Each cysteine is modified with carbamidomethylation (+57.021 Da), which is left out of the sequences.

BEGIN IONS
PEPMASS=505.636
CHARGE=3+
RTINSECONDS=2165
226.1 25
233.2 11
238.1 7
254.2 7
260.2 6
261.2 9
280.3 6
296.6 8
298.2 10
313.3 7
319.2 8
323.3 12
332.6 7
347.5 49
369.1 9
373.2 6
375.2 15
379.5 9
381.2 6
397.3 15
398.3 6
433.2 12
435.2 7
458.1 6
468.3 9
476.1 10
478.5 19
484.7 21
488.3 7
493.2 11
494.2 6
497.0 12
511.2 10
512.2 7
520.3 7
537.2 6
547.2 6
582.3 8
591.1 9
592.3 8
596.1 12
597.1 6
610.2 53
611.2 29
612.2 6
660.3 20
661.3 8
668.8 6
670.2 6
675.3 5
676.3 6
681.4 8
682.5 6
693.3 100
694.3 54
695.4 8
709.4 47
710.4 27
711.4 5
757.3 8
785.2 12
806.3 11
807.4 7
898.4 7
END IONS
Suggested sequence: KIAPTVVIPYNTAK
Confidence: 99%
Next best: nothing close
Monoisotopic mass: 1513.8868 Da
Cleavages seen: 8 of 13
Protein: Iron(3+)-hydroxamate-binding protein YxeB (yxeB, P54941)
Protein positions: 128-141
Species: Bacillus subtilis
Precursor neutral mass: 1513.886 Da
Order taken from the database: K1-A3, P4-T5, T12-K14
Peak identities:
* 693.3 = y6
* 694.3 = y6 13C
* 610.2 = b6
* 347.5 = y6(2+)
* 709.4 = b7
* 710.4 = b7 13C
* 433.2 = y4
* 596.1 = y5
* 806.3 = y7
* 493.2 = b5-H2O
* 511.2 = b5
* 319.2 = y3
* 582.3 = a6
* 592.3 = b6-H2O
* 313.3 = b3
* 807.4 = y7 13C
* 597.1 = y5 13C
* 675.3 = y6-H2O

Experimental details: The sample was prepared from Bacillus subtilis subsp. subtilis NCIB 3610 = ATCC 6051 = DSM 10. Conditions of this sample: strain: NCIB 3610; material: pellicle biofilm cells; time: 28 h. Proteolysis: trypsin. Fragment ions were generated by HCD. Fragment m/z values are accurate only to about 0.5.